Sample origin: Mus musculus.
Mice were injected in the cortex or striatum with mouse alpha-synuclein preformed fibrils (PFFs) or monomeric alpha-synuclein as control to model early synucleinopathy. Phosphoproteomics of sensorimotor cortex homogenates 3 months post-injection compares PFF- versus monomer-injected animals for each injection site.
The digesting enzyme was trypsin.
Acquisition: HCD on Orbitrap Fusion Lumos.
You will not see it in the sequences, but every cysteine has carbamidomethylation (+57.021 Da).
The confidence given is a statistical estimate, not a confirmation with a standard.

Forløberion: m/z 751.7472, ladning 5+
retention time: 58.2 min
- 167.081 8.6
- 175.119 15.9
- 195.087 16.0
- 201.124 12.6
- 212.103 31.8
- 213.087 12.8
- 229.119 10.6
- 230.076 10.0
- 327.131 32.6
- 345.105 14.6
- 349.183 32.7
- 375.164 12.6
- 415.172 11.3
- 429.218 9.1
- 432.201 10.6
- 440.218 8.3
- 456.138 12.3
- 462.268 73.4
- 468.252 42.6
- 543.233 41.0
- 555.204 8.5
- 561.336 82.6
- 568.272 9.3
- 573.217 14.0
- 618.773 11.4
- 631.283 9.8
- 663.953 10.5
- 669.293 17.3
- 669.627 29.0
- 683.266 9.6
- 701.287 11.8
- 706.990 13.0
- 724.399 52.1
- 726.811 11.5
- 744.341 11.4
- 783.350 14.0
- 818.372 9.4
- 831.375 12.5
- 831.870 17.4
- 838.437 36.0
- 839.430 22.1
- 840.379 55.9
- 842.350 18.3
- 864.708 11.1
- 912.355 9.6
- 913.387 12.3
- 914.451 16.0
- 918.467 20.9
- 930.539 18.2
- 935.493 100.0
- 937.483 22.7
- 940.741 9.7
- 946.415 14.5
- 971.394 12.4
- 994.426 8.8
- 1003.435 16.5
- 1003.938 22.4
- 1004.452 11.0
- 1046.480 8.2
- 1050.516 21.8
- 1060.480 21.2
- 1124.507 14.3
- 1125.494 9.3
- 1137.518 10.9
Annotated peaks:
m/z 175.12: y1
m/z 195.09: b2
m/z 201.12: int(LS)
m/z 212.10: int(NP)
m/z 213.09: int(PD)
m/z 229.12: int(DL)
m/z 230.08: int(DN)
m/z 327.13: int(NPD)
m/z 345.11: int(GGDD)
m/z 349.18: y3
m/z 375.16: int(PNY)
m/z 415.17: b4
m/z 462.27: y4
m/z 468.25: y8^2
m/z 543.23: b5
m/z 561.34: y5
m/z 568.27: int(PDNLQ)
m/z 618.77: b11^2
m/z 631.28: b17^3
m/z 669.29: b12^2
m/z 706.99: b19^3
m/z 724.40: y6
m/z 726.81: b13^2
m/z 783.35: b14^2
m/z 818.37: y15^2
m/z 831.38: b15-18^2
m/z 831.87: b15-17^2
m/z 838.44: y7
m/z 840.38: b15^2
m/z 842.35: b8
m/z 918.47: y8-17
m/z 935.49: y8
m/z 946.42: b17^2
m/z 971.39: b9
m/z 994.43: b18-18^2
m/z 1003.44: b18^2
m/z 1003.94: b18^2 13C
m/z 1050.52: y9
ID: HGGYQPSDEHKTDLNPDNLQGGDDLDPNYVLSSR with an M+1 precursor
How sure: 0.50
Could also be: HGGYQPSDEHKTDLNPDN[+0.9840]LQGGDDLDPNYVLSSR - 0.30; anything else - 0.20
Source protein: Creatine kinase B-type (Ckb, Q04447) | Position in protein: 97-130 | Protein's organism: Mus musculus